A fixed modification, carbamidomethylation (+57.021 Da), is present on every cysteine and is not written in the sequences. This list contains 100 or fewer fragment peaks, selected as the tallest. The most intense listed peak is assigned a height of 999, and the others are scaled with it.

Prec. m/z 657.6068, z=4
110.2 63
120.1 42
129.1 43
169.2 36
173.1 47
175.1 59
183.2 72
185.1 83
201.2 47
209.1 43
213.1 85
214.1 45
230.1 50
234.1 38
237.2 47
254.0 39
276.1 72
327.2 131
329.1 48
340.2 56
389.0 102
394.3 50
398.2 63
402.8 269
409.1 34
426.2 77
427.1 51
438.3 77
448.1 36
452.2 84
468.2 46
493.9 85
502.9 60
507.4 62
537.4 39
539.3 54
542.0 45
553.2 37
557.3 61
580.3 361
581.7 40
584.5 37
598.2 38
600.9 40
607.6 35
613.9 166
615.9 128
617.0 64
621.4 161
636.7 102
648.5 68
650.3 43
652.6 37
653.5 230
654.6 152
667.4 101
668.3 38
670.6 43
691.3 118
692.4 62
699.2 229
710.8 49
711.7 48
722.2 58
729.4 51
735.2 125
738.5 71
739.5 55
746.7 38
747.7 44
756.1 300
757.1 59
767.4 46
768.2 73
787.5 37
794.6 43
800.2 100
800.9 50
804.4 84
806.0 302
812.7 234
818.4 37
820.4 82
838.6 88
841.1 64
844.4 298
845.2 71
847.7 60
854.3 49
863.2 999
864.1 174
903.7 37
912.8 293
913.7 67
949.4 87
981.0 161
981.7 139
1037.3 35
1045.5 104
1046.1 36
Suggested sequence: PDNVIQHVTINGLNVGRNPAETLR (confidence 0.99)
Theoretical neutral mass: 2626.3939 Da
Explained intensity: 43%
Bond coverage: 14 of 23
Termini: one end was not made by the enzyme
Stretches of unproven order: T9-I10, G12-L13, N14-R17, N18-E21, T22-L23
Fragment matches: y1 175.1 | y3 389.0 | y7 800.2 | y11++ 613.9 | y13++ 699.2 | y14++ 756.1 | y16++ 863.2 | y17++ 912.8 | y18++ 981.0 | y19++ 1045.5 | y22+++ 806.0 | y23+++ 844.4 | b2 213.1 | b3 327.2 | b4 426.2 | b5 539.3 | b6 667.4 | b7 804.4 | b7++ 402.8 | b8++ 452.2 | a2 185.1

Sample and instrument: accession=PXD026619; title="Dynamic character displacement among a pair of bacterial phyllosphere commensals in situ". Species in the dataset: Rhizobium sp. Leaf68 and Sphingomonas sp. Leaf257. Cleaved with trypsin. Instrument and fragmentation method: Orbitrap Fusion, HCD. Fragment tolerance: 0.5 m/z.